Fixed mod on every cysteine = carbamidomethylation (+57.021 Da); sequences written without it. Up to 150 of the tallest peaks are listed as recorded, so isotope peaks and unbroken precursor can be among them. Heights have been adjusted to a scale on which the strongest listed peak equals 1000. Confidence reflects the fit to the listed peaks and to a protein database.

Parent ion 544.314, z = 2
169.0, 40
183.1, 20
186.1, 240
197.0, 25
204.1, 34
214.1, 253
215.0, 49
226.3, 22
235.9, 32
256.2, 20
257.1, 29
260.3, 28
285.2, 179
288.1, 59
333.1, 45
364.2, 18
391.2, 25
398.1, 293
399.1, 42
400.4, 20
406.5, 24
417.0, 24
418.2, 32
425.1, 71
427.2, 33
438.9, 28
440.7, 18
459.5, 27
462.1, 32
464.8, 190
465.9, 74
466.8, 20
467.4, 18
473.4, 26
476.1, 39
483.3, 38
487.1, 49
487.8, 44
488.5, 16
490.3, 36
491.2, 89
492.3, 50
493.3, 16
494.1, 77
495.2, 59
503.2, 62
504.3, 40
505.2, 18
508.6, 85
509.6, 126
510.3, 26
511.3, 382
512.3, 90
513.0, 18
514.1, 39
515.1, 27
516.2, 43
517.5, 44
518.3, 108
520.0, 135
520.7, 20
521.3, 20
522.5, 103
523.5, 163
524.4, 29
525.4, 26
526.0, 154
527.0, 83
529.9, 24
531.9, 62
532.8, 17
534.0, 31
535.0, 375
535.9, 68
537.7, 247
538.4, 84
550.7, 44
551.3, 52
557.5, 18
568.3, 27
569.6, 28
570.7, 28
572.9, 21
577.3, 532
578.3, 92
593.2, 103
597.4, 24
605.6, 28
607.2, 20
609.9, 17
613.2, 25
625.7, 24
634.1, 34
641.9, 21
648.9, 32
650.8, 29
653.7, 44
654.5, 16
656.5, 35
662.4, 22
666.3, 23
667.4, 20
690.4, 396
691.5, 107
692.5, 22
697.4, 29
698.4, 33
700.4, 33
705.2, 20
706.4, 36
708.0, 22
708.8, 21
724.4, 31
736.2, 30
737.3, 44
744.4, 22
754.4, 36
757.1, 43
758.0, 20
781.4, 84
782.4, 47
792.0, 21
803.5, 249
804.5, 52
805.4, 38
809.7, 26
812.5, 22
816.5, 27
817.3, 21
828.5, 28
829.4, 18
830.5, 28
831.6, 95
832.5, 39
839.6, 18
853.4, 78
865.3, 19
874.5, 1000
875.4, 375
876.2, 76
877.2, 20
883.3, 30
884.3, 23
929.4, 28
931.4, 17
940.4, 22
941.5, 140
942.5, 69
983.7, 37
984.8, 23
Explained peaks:
260.3 → y2
391.2 → y3
577.3 → y5
690.4 → y6
803.5 → y7
874.5 → y8
214.1 → b2
285.2 → b3
398.1 → b4
511.3 → b5
568.3 → b6
697.4 → b7
828.5 → b8
941.5 → b9
503.2 → y4-NH3
551.3 → b6-NH3
186.1 → a2
257.1 → a3
535.0 → precursor-H2O 2+
399.1 → b4 iso1
512.3 → b5 iso1
578.3 → y5 iso1
691.5 → y6 iso1
804.5 → y7 iso1
829.4 → b8 iso1
875.4 → y8 iso1
942.5 → b9 iso1
Peptide: NVALIGEMLK
Certainty: very high
Lower-ranked matches: nothing close
Elemental formula: C48H86N12O14S | Calculated mass: 1086.6107 Da | Intensity explained: 50% | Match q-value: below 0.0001 | Residues whose order the peaks leave open: N1-V2

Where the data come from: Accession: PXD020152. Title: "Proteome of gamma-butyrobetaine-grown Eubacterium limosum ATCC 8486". The material is from Eubacterium limosum. Sample details: strain: ATCC 8486; genome: CP019962.1; material: cells; treatment: gamma-butyrobetaine as growth substrate; dose: 50 mM; medium: defined anaerobic low salt medium. The protease here was trypsin. The instrument in this experiment was Orbitrap Fusion. Expect fragment mass errors of up to 0.5 m/z.